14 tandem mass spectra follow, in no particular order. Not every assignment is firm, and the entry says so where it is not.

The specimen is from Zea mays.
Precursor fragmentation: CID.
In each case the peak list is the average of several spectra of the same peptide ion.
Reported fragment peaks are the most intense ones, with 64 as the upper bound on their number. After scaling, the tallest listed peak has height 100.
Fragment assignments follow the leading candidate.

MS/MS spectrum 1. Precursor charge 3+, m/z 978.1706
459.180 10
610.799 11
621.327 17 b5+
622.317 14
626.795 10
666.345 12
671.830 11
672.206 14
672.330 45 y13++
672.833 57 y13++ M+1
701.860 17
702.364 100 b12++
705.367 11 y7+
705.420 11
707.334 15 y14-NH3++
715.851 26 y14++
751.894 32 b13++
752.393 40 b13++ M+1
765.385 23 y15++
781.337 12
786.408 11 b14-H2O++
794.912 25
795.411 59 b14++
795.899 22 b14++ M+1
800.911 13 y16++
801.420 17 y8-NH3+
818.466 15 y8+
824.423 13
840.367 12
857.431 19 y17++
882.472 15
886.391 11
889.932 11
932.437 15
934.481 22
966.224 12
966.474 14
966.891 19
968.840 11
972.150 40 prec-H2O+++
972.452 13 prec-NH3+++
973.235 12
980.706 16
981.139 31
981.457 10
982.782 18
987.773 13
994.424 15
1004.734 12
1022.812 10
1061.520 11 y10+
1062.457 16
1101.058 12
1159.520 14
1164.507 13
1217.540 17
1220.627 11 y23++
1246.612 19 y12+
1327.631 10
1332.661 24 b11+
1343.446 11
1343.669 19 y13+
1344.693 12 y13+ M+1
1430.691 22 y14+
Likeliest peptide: SYIEKPN[Deamidated]C[Carbamidomethyl]IILAVSPANQDLATSDAIK
ID confidence: 90%
Explained intensity: 56%
Bonds covered: 11 of 26
Residues whose order the peaks leave open: S1-E4, P6-I10, A16-N17, Q18-D19, A21-K27

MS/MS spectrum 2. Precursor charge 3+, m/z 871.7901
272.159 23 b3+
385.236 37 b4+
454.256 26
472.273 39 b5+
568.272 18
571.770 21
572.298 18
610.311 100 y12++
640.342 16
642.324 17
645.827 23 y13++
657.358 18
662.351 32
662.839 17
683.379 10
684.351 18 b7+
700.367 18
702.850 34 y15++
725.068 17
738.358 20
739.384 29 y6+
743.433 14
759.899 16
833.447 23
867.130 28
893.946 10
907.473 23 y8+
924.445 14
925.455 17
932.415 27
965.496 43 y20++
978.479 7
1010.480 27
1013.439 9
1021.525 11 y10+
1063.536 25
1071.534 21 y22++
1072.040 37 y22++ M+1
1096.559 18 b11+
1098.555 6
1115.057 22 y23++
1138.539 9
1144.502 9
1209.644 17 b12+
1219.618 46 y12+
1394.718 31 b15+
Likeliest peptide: SALLSPDPPAFLGGAPTGGPASLTQYK
ID confidence: 90%
Explained intensity: 54%
Bonds covered: 11 of 26
Residues whose order the peaks leave open: S1-L3, P6-D7, P8-F11, P16-T17, P20-A21, S22-K27

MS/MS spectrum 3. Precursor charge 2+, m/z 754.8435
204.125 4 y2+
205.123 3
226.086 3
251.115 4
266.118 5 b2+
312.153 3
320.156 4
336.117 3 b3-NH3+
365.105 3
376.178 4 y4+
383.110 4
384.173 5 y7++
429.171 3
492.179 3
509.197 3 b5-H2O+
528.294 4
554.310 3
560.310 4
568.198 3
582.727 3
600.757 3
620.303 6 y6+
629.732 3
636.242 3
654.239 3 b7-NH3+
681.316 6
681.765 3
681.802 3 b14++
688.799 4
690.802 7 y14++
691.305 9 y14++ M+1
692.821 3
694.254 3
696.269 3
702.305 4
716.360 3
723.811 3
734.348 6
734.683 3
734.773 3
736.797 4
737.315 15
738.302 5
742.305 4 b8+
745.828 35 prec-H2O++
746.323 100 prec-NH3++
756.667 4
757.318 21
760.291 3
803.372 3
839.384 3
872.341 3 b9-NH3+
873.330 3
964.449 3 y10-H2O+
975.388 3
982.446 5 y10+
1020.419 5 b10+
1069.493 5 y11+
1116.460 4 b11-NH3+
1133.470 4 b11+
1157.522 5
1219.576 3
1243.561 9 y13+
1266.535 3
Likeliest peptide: QHSSSGSAFMIGDGK
ID confidence: 99%
Explained intensity: 57%
Bonds covered: 10 of 14
Residues whose order the peaks leave open: G6-A8, G12-D13

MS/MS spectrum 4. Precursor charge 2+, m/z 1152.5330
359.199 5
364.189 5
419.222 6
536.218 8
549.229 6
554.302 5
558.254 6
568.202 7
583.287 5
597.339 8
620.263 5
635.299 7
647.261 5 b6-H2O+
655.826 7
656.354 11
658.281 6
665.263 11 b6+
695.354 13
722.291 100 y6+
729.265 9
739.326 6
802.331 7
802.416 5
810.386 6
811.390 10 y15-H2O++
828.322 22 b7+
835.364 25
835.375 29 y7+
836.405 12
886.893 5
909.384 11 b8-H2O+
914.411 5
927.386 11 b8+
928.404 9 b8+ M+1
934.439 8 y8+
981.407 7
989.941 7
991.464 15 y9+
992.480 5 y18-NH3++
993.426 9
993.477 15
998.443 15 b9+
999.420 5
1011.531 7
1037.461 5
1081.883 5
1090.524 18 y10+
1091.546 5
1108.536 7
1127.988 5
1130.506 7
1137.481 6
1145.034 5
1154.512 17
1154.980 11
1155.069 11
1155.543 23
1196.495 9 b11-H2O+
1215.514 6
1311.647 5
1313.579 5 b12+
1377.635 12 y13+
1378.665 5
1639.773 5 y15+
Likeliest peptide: TSDDFVYVASEVGVIPM[Oxidation]DESK
ID confidence: 90%
Explained intensity: 45%
Bonds covered: 9 of 20
Protein match: Ferredoxin-dependent glutamate synthase, chloroplastic (GLSF, P23225)
Residues whose order the peaks leave open: T1-V6, S10-E11, P16-K21

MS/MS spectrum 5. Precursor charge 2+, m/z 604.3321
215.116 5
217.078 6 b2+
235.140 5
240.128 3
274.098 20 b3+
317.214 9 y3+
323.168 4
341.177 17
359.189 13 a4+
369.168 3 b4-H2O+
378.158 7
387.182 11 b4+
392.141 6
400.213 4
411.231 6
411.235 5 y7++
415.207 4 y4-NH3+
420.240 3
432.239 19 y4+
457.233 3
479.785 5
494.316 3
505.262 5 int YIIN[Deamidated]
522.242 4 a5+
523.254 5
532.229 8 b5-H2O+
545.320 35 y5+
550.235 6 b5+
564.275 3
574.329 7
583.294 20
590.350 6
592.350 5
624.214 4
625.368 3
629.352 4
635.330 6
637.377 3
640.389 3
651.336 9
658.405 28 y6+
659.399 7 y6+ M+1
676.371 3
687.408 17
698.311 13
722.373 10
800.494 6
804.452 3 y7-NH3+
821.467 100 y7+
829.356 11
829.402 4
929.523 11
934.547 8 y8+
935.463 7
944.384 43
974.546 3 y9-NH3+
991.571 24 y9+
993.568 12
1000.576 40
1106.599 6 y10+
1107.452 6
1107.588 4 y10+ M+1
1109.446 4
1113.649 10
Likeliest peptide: TDGIYIIN[Deamidated]LGK
ID confidence: 99%
Explained intensity: 49%
Bonds covered: 8 of 10
Residues whose order the peaks leave open: L9-K11

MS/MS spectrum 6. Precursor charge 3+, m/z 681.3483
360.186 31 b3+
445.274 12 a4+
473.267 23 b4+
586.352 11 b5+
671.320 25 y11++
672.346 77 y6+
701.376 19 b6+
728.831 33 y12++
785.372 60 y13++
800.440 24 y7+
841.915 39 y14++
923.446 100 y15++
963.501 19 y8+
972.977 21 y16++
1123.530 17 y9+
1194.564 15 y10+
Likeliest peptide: PVYLIDFAC[Carbamidomethyl]YKPADELK
ID confidence: 99%
Explained intensity: 100%
Bonds covered: 11 of 16
Residues whose order the peaks leave open: P12-K17

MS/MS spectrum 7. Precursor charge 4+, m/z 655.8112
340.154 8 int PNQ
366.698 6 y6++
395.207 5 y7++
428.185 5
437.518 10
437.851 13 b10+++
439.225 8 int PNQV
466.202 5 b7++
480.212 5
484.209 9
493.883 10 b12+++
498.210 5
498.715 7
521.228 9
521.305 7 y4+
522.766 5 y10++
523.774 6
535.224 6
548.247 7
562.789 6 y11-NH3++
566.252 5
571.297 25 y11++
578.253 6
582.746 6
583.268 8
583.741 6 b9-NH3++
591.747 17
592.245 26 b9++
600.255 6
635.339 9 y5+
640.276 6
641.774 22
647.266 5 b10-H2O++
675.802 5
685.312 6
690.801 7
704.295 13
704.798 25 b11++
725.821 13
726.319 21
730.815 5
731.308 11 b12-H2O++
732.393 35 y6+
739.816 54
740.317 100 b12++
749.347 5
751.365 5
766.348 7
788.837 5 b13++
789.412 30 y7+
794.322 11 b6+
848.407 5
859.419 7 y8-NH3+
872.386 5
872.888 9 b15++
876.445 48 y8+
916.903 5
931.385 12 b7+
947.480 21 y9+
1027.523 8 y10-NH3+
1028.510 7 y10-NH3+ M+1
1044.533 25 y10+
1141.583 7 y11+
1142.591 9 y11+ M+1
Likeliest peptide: [Acetyl]-SWFGHHHHN[Deamidated]QPAPPASGPNQVFK
ID confidence: 55%
Competing matches: [Acetyl]-SWFGHHHHNQ[Deamidated]PAPPASGPNQVFK (prob. 40%)
Too few site-determining ions to place the modification firmly.

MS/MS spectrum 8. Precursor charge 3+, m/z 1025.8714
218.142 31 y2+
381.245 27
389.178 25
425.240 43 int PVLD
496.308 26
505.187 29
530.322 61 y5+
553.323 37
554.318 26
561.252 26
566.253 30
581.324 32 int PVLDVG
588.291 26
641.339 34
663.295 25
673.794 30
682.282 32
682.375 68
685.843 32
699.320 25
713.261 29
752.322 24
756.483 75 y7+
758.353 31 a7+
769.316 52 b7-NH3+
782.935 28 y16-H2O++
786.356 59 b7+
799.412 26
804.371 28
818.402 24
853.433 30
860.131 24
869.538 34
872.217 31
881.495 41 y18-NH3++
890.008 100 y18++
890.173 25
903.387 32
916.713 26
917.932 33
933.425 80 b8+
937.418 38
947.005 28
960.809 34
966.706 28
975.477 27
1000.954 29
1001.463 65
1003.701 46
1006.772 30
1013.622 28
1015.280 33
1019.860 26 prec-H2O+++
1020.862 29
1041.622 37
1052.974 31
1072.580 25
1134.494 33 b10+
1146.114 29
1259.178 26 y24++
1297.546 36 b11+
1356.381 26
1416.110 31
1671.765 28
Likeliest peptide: SEVNENLFSNYPVLDVGTGNGLLLQALAK
ID confidence: 90%
Explained intensity: 34%
Bonds covered: 8 of 28
Residues whose order the peaks leave open: S1-E5, N6-L7, S9-N10, P12-L22, Q25-L27, A28-K29

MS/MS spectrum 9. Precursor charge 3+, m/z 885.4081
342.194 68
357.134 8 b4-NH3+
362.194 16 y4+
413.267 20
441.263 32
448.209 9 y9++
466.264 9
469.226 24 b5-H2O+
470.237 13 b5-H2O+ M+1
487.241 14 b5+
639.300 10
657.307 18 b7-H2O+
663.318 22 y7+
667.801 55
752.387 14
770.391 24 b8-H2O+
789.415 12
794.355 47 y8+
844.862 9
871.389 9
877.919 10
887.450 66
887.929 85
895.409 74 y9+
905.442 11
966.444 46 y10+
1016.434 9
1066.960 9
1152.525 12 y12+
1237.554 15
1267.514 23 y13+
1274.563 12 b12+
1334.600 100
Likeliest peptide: SNATLSTINEENIDDAATMDSVASGK
ID confidence: 90%
Explained intensity: 40%
Bonds covered: 9 of 25
Residues whose order the peaks leave open: S1-L5, S6-N12, D15-A16, D20-V22, A23-K26

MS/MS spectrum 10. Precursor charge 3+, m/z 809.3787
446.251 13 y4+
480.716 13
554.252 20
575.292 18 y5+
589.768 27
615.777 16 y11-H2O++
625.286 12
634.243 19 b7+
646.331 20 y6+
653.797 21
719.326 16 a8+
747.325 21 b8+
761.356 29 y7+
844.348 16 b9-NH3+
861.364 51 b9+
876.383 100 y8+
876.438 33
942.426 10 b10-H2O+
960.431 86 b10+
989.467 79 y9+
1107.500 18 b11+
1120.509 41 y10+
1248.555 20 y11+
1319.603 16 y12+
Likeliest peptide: TMGATGDINVFAQMIDDAEGLEK
ID confidence: 99%
Explained intensity: 83%
Bonds covered: 13 of 22
Residues whose order the peaks leave open: T1-D7, G20-K23

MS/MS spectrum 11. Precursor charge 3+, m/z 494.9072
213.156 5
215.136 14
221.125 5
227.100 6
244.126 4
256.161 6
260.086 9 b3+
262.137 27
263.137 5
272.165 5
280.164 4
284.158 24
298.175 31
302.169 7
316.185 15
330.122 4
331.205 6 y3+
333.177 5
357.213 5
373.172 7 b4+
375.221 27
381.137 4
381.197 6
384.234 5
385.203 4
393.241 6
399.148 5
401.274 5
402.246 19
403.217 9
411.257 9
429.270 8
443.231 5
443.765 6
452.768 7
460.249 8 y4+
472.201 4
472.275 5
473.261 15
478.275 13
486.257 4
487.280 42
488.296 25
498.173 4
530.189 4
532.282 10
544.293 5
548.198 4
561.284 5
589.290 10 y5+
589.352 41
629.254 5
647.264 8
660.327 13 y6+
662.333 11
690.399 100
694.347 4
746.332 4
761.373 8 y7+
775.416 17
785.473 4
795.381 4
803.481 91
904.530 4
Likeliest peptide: SGDLVSYTAEEGVR
ID confidence: 90%
Explained intensity: 8%
Bonds covered: 7 of 13
Protein match: NADP-dependent glyceraldehyde-3-phosphate dehydrogenase (GPN1, Q43272)
Residues whose order the peaks leave open: S1-D3, V5-Y7, G12-R14

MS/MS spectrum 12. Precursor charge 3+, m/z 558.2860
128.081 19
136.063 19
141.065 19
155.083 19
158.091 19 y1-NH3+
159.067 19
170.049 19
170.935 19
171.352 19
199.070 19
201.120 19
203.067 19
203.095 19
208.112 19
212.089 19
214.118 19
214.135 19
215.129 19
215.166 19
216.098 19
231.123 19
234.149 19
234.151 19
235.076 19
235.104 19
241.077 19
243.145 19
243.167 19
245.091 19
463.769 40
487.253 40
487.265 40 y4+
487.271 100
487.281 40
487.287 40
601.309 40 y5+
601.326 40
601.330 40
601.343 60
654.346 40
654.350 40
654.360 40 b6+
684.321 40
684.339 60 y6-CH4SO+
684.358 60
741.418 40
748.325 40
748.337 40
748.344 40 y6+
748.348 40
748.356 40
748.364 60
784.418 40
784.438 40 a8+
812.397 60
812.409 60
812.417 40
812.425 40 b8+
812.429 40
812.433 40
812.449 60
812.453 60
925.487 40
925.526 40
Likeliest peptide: RPITADSALM[Oxidation]NPNTR
ID confidence: 90%
Explained intensity: 15%
Bonds covered: 5 of 14
Residues whose order the peaks leave open: R1-D6, S7-A8, P12-R15

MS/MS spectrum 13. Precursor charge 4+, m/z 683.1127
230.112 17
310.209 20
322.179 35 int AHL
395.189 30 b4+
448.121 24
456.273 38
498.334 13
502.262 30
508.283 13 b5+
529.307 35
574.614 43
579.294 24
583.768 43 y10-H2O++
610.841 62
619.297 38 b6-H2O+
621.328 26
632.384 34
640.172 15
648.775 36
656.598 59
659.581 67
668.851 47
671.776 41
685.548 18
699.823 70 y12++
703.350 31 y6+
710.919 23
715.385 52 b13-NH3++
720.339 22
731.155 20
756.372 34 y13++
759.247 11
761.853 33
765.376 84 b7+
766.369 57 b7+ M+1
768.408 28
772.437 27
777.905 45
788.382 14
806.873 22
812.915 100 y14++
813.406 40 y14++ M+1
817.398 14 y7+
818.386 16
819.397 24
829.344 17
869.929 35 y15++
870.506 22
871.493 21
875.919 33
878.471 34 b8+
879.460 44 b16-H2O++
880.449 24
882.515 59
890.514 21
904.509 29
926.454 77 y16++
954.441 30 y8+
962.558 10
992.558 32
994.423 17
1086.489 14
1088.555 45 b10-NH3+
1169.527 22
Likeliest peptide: SVAHLEQLLNLLDVVMHNAENEIK
ID confidence: 90%
Explained intensity: 42%
Bonds covered: 11 of 23
Residues whose order the peaks leave open: S1-H4, E6-Q7, D13-M16, A19-K24

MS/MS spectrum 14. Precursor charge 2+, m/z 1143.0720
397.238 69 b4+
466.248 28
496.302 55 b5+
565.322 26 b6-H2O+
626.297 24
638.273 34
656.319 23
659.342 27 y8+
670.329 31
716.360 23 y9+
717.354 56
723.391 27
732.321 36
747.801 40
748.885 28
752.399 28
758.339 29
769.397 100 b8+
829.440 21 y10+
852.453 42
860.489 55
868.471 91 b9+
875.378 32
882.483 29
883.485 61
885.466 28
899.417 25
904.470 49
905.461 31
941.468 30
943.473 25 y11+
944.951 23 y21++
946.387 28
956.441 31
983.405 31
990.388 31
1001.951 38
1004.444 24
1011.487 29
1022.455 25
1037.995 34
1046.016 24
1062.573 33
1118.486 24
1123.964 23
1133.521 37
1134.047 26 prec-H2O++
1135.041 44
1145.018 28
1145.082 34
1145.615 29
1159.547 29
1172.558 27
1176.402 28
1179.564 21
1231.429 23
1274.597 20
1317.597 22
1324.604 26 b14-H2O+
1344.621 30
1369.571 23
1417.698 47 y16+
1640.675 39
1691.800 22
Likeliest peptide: PVSLVSDAVGSDSQNLGGGGAGVNK
ID confidence: 90%
Explained intensity: 26%
Bonds covered: 8 of 24
Residues whose order the peaks leave open: P1-L4, S6-A8, G10-Q14, G18-K25